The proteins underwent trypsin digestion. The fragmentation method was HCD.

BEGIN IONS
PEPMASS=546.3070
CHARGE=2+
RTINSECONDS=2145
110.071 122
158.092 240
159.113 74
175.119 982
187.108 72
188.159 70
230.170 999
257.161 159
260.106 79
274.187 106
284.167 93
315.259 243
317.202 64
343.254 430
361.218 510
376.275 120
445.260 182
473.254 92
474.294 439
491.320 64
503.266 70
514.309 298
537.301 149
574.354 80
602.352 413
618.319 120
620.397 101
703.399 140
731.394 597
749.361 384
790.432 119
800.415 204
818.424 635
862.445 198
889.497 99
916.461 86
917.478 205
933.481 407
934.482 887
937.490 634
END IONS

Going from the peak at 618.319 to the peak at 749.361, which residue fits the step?
The two peaks differ by 131.042; this matches methionine (M), residue mass 131.040.

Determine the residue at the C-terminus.
Arginine [R].

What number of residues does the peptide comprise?
7 amino acid residues.

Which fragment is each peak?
{"y1": 175.119, "y2": 274.187, "y3": 361.218, "y5": 618.319, "y6": 749.361, "b1": 343.254, "b2": 474.294, "b3": 602.352, "b4": 731.394, "b5": 818.424, "y1-NH3": 158.092, "y2-NH3": 257.161, "b5-H2O": 800.415, "a1": 315.259, "a3": 574.354, "a4": 703.399, "a5": 790.432, "precursor-H2O++": 537.301, "internal-SV-CO": 159.113, "internal-SV": 187.108, "internal-MQ": 260.106, "tag ion": 230.170}

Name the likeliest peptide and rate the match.
  [TMT6plex]-LMQESVR [firm, 98%]

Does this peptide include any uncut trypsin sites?
Count: 0.

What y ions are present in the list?
y1, y2, y3, y5 and y6.

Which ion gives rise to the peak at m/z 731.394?
m/z 731.394 is identified as b4, representing the first 4 residues (LMQE), charge 1+.

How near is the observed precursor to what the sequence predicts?
Calculated m/z: 546.3077; error: -1.2 ppm.